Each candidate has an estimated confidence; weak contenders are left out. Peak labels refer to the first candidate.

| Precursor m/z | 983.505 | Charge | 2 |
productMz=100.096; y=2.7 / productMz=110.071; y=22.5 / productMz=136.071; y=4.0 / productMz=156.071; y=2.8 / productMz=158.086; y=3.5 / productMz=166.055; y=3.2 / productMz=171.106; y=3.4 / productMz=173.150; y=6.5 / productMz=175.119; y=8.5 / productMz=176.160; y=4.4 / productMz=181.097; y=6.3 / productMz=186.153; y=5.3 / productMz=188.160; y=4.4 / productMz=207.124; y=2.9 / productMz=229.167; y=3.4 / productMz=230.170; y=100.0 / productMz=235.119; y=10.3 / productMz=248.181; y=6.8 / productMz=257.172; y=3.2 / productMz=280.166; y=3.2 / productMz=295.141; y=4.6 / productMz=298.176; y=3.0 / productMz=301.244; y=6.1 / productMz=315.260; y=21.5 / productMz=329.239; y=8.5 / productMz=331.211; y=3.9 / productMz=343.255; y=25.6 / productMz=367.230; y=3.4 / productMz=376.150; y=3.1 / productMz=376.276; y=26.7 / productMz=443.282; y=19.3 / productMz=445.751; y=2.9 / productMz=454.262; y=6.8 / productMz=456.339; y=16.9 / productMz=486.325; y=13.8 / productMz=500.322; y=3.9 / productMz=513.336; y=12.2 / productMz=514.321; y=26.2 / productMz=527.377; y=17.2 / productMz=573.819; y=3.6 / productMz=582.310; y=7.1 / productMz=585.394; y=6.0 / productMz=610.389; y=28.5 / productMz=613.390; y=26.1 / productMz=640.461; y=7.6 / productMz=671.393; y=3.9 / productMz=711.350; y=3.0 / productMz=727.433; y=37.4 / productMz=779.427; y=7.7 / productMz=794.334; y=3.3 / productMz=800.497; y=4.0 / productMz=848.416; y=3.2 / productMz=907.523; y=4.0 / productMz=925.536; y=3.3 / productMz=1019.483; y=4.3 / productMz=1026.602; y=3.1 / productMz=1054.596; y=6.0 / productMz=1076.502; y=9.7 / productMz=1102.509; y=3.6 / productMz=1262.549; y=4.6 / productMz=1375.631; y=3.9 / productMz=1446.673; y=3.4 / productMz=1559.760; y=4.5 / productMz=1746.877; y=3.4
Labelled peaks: 110.071 H immonium; 175.119 y1+; 230.170 tag ion; 315.260 a1+; 343.255 b1+; 456.339 b2+; 527.377 b3+; 582.310 y4+; 640.461 b4+; 711.350 y5+; 800.497 b5+; 848.416 y6+; 1019.483 y8+; 1054.596 b8-CH4SO+; 1102.509 y9-CH4SO+; 1262.549 y10-CH4SO+; 1375.631 y11-CH4SO+; 1446.673 y12-CH4SO+
Possible peptides:
* [TMT6plex]-ILALC[Carbamidomethyl]M[Oxidation]GNHELYMR - fairly high
Formula: C82[13C]4H141N22[15N]O23S3 | Monoisotopic mass: 1964.9837 Da | Residues whose order the peaks leave open: G7-N8, L11-M13

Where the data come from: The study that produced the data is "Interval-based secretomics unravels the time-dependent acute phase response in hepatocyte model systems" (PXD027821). Sample source (organism): Homo sapiens. Conditions of this sample: material: secretome (cell culture supernatant). Proteins were digested with trypsin. The measurements were made on Q Exactive.